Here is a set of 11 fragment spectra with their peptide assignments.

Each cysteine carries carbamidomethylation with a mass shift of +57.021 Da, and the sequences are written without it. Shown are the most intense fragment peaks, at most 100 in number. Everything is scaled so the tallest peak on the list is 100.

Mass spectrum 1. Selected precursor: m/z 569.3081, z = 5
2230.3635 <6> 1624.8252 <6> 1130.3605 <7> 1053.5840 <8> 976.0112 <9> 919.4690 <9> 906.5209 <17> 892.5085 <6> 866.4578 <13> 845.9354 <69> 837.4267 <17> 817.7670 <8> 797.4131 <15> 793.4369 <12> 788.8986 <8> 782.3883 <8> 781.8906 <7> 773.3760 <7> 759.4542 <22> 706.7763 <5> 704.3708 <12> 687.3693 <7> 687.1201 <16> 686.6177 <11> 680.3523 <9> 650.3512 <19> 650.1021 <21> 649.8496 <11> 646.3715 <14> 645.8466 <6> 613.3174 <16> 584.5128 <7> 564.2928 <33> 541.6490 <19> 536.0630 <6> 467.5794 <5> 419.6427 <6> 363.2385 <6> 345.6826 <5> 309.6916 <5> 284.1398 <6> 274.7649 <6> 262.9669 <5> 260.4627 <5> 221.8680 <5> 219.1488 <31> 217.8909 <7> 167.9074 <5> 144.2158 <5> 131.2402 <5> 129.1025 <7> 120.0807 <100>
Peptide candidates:
1. VFGYRGVILFPWLARVYDRDASNK (90%)
Modifications: none; Molecular formula: C134H200N36O33; Protein's organism: Trichoplusia ni; Neutral mass: 2841.504 Da; Residues whose order the peaks leave open: V1-G6, V7-I8, L13-D18, R19-K24
Matched peaks: immonium F = 120.0807 | y14++ = 845.9354 | y14+++ = 564.2928 | a2 = 219.1488 | y14-NH3++ = 837.4267 | y15+++ = 613.3174 | y13++ = 797.4131 | y12++ = 704.3708 | y15++ = 919.4690 | b6 = 680.3523 | y16++ = 976.0112 | y13-NH3++ = 788.8986 | y1-H2O = 129.1025 | b8 = 892.5085 | PW internal = 284.1398 | y6++ = 345.6826

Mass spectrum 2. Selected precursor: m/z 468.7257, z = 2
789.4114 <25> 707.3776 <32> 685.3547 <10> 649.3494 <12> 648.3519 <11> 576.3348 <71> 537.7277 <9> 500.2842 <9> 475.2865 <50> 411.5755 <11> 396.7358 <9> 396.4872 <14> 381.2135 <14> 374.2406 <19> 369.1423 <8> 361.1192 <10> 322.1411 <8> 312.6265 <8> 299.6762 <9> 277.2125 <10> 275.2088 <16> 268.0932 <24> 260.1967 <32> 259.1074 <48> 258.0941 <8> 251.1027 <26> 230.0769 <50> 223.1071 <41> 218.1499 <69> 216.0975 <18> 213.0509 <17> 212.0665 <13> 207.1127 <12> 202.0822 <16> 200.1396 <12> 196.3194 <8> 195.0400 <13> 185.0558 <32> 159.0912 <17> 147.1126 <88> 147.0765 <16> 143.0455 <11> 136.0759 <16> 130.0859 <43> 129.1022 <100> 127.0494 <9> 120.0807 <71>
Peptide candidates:
1. DNMTTNLK (99%)
Modifications: none; Molecular formula: C37H65N11O15S; Protein's organism: Trichoplusia ni; Neutral mass: 935.437 Da; Residues whose order the peaks leave open: D1-N2
Matched peaks: y1-H2O = 129.1022 | y1 = 147.1126 | y5 = 576.3348 | y4 = 475.2865 | b2 = 230.0769 | y1-NH3 = 130.0859 | y2 = 260.1967 | y6 = 707.3776 | y3 = 374.2406 | b2-NH3 = 213.0509 | a2 = 202.0822 | b2-H2O = 212.0665 | b3 = 361.1192

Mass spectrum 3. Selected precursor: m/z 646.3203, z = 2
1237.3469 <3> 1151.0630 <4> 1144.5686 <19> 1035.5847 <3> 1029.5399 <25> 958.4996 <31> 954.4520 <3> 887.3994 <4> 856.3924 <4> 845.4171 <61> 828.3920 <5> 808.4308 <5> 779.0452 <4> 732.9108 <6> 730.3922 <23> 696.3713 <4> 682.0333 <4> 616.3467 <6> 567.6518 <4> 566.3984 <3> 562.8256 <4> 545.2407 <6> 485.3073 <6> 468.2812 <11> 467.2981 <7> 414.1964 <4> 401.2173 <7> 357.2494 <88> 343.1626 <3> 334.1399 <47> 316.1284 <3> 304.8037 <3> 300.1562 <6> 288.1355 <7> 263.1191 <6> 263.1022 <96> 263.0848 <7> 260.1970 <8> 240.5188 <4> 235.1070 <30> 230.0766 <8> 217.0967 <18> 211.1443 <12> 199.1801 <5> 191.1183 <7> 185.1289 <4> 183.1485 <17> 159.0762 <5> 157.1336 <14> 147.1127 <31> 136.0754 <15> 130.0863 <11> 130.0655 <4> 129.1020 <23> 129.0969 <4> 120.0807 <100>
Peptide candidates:
1. FDALDNMQPLK (99%)
Modifications: none; Molecular formula: C57H90N14O18S; Protein's organism: Trichoplusia ni; Neutral mass: 1290.626 Da; Residues whose order the peaks leave open: none
Matched peaks: immonium F = 120.0807 | b2 = 263.1022 | y3 = 357.2494 | y7 = 845.4171 | b3 = 334.1399 | y1 = 147.1127 | y8 = 958.4996 | a2 = 235.1070 | y9 = 1029.5399 | y1-H2O = 129.1020 | y6 = 730.3922 | y10 = 1144.5686 | PL-CO internal = 183.1485 | AL-CO internal = 157.1336 | PL internal = 211.1443 | y1-NH3 = 130.0863 | y4-NH3 = 468.2812 | DN internal = 230.0766 | y2 = 260.1970 | y4-H2O = 467.2981 | y4 = 485.3073 | y5 = 616.3467 | DAL internal = 300.1562 | y7-NH3 = 828.3920 | ALDN internal = 414.1964 | AL internal = 185.1289 | b3-H2O = 316.1284 | LDN internal = 343.1626

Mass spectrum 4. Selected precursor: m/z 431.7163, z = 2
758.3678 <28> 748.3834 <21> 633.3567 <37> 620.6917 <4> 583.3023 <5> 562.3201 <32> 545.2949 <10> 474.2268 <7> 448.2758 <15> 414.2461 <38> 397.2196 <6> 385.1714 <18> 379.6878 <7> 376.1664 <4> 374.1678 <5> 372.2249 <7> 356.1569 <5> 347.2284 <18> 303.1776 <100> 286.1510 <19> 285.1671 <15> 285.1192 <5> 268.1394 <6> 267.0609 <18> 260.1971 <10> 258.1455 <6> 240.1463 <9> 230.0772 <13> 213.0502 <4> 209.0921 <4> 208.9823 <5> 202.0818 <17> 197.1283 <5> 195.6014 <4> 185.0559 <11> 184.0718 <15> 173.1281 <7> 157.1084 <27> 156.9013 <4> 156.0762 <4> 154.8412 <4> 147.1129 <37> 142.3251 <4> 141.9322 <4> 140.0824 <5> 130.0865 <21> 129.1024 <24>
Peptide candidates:
1. NDANTSIK (99%)
Modifications: none; Molecular formula: C34H59N11O15; Protein's organism: Trichoplusia ni; Neutral mass: 861.418 Da; Residues whose order the peaks leave open: none
Matched peaks: y1 = 147.1129 | y6 = 633.3567 | y5 = 562.3201 | y1-H2O = 129.1024 | y7 = 748.3834 | y1-NH3 = 130.0865 | y3 = 347.2284 | a2 = 202.0818 | y4 = 448.2758 | b2 = 230.0772 | y5-NH3 = 545.2949 | y2 = 260.1971 | ANTS internal = 374.1678 | b2-NH3 = 213.0502

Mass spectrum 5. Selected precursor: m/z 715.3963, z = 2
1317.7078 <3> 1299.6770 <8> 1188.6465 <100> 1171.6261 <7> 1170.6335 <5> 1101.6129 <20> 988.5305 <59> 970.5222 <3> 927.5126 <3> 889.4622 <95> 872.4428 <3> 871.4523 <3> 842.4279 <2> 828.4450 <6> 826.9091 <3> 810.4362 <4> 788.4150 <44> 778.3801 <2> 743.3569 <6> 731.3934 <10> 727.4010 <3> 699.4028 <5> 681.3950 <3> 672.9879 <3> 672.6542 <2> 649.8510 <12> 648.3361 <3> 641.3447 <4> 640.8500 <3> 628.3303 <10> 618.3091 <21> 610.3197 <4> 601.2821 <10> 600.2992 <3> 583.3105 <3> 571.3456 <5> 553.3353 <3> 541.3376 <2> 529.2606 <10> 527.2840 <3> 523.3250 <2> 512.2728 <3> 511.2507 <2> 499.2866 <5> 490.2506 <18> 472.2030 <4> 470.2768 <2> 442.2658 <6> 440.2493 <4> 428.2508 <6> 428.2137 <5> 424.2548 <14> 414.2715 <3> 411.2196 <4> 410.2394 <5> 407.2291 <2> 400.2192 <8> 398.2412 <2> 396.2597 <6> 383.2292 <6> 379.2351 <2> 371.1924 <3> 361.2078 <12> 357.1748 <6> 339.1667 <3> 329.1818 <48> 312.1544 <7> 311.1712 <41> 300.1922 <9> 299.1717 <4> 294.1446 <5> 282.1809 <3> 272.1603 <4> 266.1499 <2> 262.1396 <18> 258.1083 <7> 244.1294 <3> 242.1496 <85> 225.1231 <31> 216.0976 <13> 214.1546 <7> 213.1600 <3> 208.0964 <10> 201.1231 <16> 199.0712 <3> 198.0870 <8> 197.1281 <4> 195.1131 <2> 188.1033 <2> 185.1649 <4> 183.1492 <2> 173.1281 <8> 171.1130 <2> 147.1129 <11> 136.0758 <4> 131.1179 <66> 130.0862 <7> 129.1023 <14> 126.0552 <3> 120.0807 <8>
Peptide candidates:
1. IQSLVTGLQEVDK (99%)
Modifications: none; Molecular formula: C62H108N16O22; Protein's organism: Trichoplusia ni; Neutral mass: 1428.778 Da; Residues whose order the peaks leave open: I1-Q2
Matched peaks: y11 = 1188.6465 | y8 = 889.4622 | b2 = 242.1496 | y9 = 988.5305 | b3 = 329.1818 | y7 = 788.4150 | b3-H2O = 311.1712 | b2-NH3 = 225.1231 | y5 = 618.3091 | y10 = 1101.6129 | y4 = 490.2506 | y2 = 262.1396 | SL internal = 201.1231 | b4-H2O = 424.2548 | y1-H2O = 129.1023 | QS internal = 216.0976 | y3 = 361.2078 | y12-H2O++ = 649.8510 | y1 = 147.1129 | y6 = 731.3934 | y5-NH3 = 601.2821 | SLV internal = 300.1922 | TGLQ internal = 400.2192 | y12-NH3 = 1299.6770 | SL-CO internal = 173.1281 | QS-H2O internal = 198.0870 | a2 = 214.1546 | b3-NH3 = 312.1544 | y1-NH3 = 130.0862 | QE internal = 258.1083 | y11-NH3 = 1171.6261 | QSLV internal = 428.2508 | b4 = 442.2658 | QEV internal = 357.1748 | y11-H2O = 1170.6335 | GLQE internal = 428.2137 | b7 = 699.4028 | GLQ internal = 299.1717 | TGL internal = 272.1603 | QEVD internal = 472.2030 | LV-CO internal = 185.1649 | a4 = 414.2715 | y5-H2O = 600.2992 | y8-H2O = 871.4523 | y9-H2O = 970.5222 | SLV-H2O internal = 282.1809 | y2-H2O = 244.1294 | y8-NH3 = 872.4428 | b7-H2O = 681.3950 | QEV-H2O internal = 339.1667 | LQE internal = 371.1924 | LV internal = 213.1600 | b5 = 541.3376 | b5-H2O = 523.3250 | GL internal = 171.1130 | QS-CO internal = 188.1033

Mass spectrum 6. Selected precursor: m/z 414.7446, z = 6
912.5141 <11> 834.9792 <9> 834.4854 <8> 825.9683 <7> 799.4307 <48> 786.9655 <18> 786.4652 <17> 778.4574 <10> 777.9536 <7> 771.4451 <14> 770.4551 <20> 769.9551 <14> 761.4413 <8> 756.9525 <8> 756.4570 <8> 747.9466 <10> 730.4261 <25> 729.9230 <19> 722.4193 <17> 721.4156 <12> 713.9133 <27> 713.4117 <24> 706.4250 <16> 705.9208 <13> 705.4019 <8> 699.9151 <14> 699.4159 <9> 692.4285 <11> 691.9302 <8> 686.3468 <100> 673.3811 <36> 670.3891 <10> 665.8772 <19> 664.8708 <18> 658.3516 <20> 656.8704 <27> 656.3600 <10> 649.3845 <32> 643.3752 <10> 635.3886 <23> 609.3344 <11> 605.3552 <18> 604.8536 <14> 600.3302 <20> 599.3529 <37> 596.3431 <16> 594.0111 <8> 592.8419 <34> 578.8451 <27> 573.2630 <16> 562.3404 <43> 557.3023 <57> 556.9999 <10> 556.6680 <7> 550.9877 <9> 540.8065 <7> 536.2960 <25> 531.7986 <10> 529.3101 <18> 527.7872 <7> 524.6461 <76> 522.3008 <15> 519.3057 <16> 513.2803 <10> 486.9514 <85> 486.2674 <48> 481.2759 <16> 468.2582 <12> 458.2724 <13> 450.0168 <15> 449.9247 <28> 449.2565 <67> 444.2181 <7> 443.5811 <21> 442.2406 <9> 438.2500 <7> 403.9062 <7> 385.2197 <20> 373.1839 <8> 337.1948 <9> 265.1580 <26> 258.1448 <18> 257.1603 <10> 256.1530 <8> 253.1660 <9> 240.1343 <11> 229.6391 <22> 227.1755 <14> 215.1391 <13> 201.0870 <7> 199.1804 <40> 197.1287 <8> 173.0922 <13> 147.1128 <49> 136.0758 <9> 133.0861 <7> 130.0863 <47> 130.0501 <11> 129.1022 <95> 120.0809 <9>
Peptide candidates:
1. ILRDTAELLIHHARRQTAIQK (90%)
Modifications: none; Molecular formula: C108H187N37O30; Neutral mass: 2482.424 Da; Residues whose order the peaks leave open: R3-T5, H12-Q20
Matched peaks: y1-H2O = 129.1022 | y12+++ = 486.9514 | y13+++ = 524.6461 | y11+++ = 449.2565 | y1 = 147.1128 | b7 = 799.4307 | LRDT internal = 486.2674 | y1-NH3 = 130.0863 | y14+++ = 562.3404 | a2 = 199.1804 | b5 = 599.3529 | y11++ = 673.3811 | y12++ isotope = 730.4261 | LRD internal = 385.2197 | y12++ = 729.9230 | y13++ isotope = 786.9655 | y15+++ = 605.3552 | y11-NH3++ = 664.8708 | y2-NH3 = 258.1448 | y13++ = 786.4652 | b4-NH3 = 481.2759 | y10-NH3++ = 596.3431 | b2 = 227.1755 | y10++ = 604.8536 | y12-NH3++ = 721.4156 | b8 = 912.5141 | y13-NH3++ isotope = 778.4574 | y2-H2O = 257.1603 | b6 = 670.3891 | RDT internal = 373.1839 | RDTA internal = 444.2181 | y13-NH3++ = 777.9536

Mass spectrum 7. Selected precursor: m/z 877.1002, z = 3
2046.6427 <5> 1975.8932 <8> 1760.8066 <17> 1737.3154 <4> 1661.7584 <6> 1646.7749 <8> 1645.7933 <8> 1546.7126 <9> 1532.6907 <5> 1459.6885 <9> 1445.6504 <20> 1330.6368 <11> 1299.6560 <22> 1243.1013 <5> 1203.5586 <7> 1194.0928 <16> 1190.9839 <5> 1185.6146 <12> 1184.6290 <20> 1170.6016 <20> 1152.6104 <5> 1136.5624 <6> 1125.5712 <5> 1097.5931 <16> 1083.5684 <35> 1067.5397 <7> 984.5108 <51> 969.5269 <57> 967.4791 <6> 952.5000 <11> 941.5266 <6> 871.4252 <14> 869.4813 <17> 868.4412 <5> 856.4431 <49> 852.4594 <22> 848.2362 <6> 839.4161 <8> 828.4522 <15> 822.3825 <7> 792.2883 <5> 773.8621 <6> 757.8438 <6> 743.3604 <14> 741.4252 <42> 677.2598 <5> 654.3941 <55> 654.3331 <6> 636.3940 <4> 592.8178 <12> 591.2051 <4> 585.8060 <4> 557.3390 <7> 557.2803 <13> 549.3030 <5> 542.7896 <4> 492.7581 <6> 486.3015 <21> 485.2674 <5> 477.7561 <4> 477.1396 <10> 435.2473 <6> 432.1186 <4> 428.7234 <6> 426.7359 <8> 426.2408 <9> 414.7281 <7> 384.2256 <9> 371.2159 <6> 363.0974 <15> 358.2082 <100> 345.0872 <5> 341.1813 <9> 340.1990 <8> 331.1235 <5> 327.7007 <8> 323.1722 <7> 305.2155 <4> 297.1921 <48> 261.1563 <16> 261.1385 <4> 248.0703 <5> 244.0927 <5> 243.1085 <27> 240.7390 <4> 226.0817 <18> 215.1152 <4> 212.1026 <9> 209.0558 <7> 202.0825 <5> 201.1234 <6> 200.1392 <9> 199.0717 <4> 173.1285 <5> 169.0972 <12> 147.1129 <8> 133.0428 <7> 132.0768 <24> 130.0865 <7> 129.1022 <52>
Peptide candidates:
1. NQSARWLLNSCDSLDQSPAKPNK (99%)
Modifications: only the fixed ones; Molecular formula: C110H177N35O38S; Protein's organism: Trichoplusia ni; Neutral mass: 2628.279 Da; Residues whose order the peaks leave open: N1-Q2, S3-R5
Matched peaks: y3 = 358.2082 | b8 = 969.5269 | y6 = 654.3941 | y1-H2O = 129.1022 | y9 = 984.5108 | b7 = 856.4431 | PAK internal = 297.1921 | y7 = 741.4252 | b9 = 1083.5684 | b2 = 243.1085 | y12 = 1299.6560 | y8-NH3 = 852.4594 | y4 = 486.3015 | y11 = 1184.6290 | b12 = 1445.6504 | b10 = 1170.6016 | b2-NH3 = 226.0817 | y8 = 869.4813 | b15 = 1760.8066 | y21++ = 1194.0928 | y10 = 1097.5931 | y2 = 261.1563 | a7 = 828.4522 | SCD internal = 363.0974 | precursor-NH3+++ = 871.4252 | b6 = 743.3604 | b5 = 557.2803 | PA internal = 169.0972 | y11++ = 592.8178 | b8-NH3 = 952.5000 | b11 = 1330.6368 | NSCD internal = 477.1396 | y8-H2O++ = 426.2408 | AK internal = 200.1392 | y14 = 1546.7126 | y13 = 1459.6885 | PN internal = 212.1026 | y3-NH3 = 341.1813 | SPAK internal = 384.2256 | y6++ = 327.7007 | b7-NH3 = 839.4161 | y1 = 147.1129 | y8-NH3++ = 426.7359 | y3-H2O = 340.1990 | b17 = 1975.8932 | immonium C(cam) = 133.0428 | y1-NH3 = 130.0865 | y5 = 557.3390 | y9-NH3 = 967.4791 | b13-H2O++ = 757.8438 | a8 = 941.5266 | y14++ = 773.8621 | b7++ = 428.7234 | y7++ = 371.2159 | y9++ = 492.7581 | y8++ = 435.2473 | SL internal = 201.1234 | SCD-H2O internal = 345.0872 | b13 = 1532.6907 | b8++ = 485.2674 | DQ internal = 244.0927 | NS internal = 202.0825 | SL-CO internal = 173.1285 | SC internal = 248.0703 | y10++ = 549.3030 | DQS internal = 331.1235 | b10++ = 585.8060 | a2 = 215.1152

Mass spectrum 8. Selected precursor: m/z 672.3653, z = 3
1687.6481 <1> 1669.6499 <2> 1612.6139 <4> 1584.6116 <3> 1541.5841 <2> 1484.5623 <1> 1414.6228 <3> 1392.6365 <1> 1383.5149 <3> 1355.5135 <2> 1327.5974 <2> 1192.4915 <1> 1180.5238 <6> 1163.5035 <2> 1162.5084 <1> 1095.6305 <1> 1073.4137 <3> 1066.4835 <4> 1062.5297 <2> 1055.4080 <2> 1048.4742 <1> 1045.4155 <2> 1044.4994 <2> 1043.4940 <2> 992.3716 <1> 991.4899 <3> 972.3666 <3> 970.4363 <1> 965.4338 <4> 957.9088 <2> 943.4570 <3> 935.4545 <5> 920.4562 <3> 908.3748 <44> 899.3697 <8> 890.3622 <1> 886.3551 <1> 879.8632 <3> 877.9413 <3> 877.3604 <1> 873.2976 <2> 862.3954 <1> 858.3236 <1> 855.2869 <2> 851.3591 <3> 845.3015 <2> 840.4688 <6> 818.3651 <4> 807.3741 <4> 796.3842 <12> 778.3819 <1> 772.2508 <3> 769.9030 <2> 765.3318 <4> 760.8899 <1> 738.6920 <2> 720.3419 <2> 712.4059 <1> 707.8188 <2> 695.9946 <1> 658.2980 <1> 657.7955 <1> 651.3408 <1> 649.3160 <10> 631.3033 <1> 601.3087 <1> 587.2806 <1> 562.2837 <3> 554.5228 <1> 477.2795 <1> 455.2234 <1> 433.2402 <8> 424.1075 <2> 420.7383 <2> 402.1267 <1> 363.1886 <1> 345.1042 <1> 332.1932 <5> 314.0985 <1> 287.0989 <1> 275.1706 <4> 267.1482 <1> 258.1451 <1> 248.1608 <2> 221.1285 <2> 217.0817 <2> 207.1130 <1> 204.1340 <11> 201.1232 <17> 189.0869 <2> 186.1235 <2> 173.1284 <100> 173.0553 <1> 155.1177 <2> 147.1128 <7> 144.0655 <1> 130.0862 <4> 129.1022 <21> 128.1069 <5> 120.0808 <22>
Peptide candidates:
1. GQRVLSAQLAALSEDIDTK (90%)
Modifications: none; Molecular formula: C85H147N25O31; Protein's organism: Trichoplusia ni; Neutral mass: 2014.074 Da; Residues whose order the peaks leave open: G1-A7, E14-I16
Matched peaks: y1-H2O = 129.1022 | y1 = 147.1128 | b8 = 840.4688 | y7 = 807.3741 | y1-NH3 = 130.0862 | y9 = 991.4899 | y8 = 920.4562 | y2 = 248.1608 | y10 = 1062.5297 | b8++ = 420.7383 | y6 = 720.3419 | y3 = 363.1886 | b9++ = 477.2795 | b7 = 712.4059 | b11 = 1095.6305

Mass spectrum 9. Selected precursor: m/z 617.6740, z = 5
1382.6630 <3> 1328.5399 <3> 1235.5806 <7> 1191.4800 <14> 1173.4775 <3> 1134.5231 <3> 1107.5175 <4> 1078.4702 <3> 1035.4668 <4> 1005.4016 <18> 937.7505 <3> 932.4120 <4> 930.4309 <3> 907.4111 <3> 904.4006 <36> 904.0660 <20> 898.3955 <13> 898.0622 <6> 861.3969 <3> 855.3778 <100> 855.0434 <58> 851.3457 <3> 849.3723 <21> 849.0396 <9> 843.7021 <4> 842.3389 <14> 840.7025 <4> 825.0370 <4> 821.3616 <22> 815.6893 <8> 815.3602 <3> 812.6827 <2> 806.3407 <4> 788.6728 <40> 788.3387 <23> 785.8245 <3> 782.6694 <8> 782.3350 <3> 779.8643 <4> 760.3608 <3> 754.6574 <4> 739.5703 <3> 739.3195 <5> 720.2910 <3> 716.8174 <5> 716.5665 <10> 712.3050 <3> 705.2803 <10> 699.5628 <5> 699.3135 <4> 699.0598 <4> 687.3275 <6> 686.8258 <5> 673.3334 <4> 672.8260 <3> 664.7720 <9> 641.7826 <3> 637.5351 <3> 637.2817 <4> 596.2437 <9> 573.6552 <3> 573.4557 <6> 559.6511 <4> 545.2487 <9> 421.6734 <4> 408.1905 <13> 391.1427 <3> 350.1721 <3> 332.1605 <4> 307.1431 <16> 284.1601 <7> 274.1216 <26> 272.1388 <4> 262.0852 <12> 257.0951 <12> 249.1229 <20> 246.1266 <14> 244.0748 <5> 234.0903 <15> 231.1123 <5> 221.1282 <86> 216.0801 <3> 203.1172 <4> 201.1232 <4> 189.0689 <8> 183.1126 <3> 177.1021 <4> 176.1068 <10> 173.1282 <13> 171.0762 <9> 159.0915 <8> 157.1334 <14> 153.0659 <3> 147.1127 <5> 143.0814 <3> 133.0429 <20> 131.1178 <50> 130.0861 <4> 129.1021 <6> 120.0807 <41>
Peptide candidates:
1. LCTFTVTQREFMNQHWYHCHTCK (99%)
Modifications: only the fixed ones; Molecular formula: C134H194N40O37S4; Protein's organism: Trichoplusia ni; Neutral mass: 3083.334 Da; Residues whose order the peaks leave open: L1-C2, Q8-F11, N13-Q14
Matched peaks: y19+++ isotope = 855.3778 | y19+++ = 855.0434 | immonium F = 120.0807 | y17+++ isotope = 788.6728 | y20+++ isotope = 904.4006 | b2 = 274.1216 | y17+++ = 788.3387 | y18+++ = 821.3616 | immonium C(cam) = 133.0429 | y20+++ = 904.0660 | y7 = 1005.4016 | y2 = 307.1431 | a2 = 246.1266 | y8 = 1191.4800 | y6 = 842.3389 | y3 = 408.1905 | y5 = 705.2803 | y8++ = 596.2437 | y9++ = 664.7720 | y4 = 545.2487 | immonium W = 159.0915 | y1-H2O = 129.1021 | y1 = 147.1127 | TFT-H2O internal = 332.1605 | y6++ = 421.6734 | y16+++ = 754.6574 | y1-NH3 = 130.0861 | y8-H2O = 1173.4775 | y21+++ = 937.7505 | TFT internal = 350.1721 | y9 = 1328.5399 | y11++ = 785.8245 | y12++ = 851.3457 | y10-NH3++ = 720.2910

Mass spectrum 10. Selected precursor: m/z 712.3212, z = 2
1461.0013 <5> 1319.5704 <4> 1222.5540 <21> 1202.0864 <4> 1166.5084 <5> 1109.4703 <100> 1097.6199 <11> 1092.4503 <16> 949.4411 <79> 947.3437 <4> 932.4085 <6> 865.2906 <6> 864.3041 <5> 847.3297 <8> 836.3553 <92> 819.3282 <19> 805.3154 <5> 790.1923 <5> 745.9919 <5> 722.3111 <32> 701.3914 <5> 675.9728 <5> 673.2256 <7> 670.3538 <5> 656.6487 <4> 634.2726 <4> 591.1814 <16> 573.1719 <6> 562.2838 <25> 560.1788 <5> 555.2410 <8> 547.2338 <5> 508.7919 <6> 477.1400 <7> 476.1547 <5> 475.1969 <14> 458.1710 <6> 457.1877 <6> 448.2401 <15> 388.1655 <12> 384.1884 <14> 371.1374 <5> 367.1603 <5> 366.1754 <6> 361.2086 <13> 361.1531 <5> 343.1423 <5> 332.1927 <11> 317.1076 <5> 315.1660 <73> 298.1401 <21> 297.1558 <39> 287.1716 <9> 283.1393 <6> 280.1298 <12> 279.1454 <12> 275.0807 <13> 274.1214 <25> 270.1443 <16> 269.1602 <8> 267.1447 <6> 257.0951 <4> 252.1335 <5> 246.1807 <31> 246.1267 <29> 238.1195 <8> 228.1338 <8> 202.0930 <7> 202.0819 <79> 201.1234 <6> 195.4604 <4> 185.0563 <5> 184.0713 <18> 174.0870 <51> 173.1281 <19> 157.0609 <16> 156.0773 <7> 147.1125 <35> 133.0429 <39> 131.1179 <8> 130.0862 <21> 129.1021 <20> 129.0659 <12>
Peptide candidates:
1. NSLCLNCNSDVK (99%)
Modifications: only the fixed ones; Molecular formula: C55H94N18O22S2; Neutral mass: 1422.628 Da; Residues whose order the peaks leave open: N1-S2
Matched peaks: y9 = 1109.4703 | y7 = 836.3553 | b2 = 202.0819 | y8 = 949.4411 | b3 = 315.1660 | a2 = 174.0870 | b3-H2O = 297.1558 | immonium C(cam) = 133.0429 | y1 = 147.1125 | y6 = 722.3111 | y2 = 246.1807 | LC-CO internal = 246.1267 | LC internal = 274.1214 | y5 = 562.2838 | y1-NH3 = 130.0862 | b3-NH3 = 298.1401 | y10 = 1222.5540 | y1-H2O = 129.1021 | SL-CO internal = 173.1281 | y7-NH3 = 819.3282 | b2-H2O = 184.0713 | y9-NH3 = 1092.4503 | y4 = 448.2401 | b4 = 475.1969 | NC internal = 275.0807 | y3 = 361.2086 | CLN internal = 388.1655 | a3 = 287.1716 | y9++ = 555.2410 | LN internal = 228.1338 | CNSD internal = 477.1400 | b4-NH3 = 458.1710 | y8-NH3 = 932.4085 | SL internal = 201.1234 | b4-H2O = 457.1877 | NCNS internal = 476.1547 | SLC internal = 361.1531 | NSD internal = 317.1076 | SLC-H2O internal = 343.1423 | b2-NH3 = 185.0563

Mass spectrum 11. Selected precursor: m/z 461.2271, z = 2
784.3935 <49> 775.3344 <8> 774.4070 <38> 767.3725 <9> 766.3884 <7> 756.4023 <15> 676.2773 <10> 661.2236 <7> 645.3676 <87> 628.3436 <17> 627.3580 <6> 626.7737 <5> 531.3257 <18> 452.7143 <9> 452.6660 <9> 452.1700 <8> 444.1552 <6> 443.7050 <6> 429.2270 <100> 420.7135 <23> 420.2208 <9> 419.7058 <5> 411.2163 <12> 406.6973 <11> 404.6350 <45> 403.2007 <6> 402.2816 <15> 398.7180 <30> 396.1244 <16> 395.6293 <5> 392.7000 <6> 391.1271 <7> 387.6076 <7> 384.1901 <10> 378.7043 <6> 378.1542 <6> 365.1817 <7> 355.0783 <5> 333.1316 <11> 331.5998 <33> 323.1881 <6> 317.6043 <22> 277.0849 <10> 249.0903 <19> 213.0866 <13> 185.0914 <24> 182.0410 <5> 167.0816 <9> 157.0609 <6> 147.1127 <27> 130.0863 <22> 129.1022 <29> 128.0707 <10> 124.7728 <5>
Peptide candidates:
1. M[+15.9949]ENERVK (99%)
Modifications: oxidation on M1; Molecular formula: C36H64N12O14S; Protein's organism: Trichoplusia ni; Neutral mass: 920.440 Da; Residues whose order the peaks leave open: none
Matched peaks: precursor-CH4SO++ = 429.2270 | y5 = 645.3676 | y6 = 774.4070 | y1-H2O = 129.1022 | y1 = 147.1127 | y1-NH3 = 130.0863 | a2 = 249.0903 | y4 = 531.3257 | y5-NH3 = 628.3436 | y6-H2O = 756.4023 | y3 = 402.2816 | b2-CH4SO = 213.0866 | b5 = 676.2773 | b2 = 277.0849 | precursor-NH3++ = 452.7143 | b6 = 775.3344 | b3 = 391.1271 | y6-H2O++ = 378.7043 | y5++ = 323.1881 | y5-H2O = 627.3580

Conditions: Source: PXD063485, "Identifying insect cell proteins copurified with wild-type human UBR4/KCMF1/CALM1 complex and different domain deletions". The analysed material came from Trichoplusia ni. Cleaved with trypsin. The peptide ions were fragmented by HCD; the mass spectrometer was Orbitrap Exploris 480.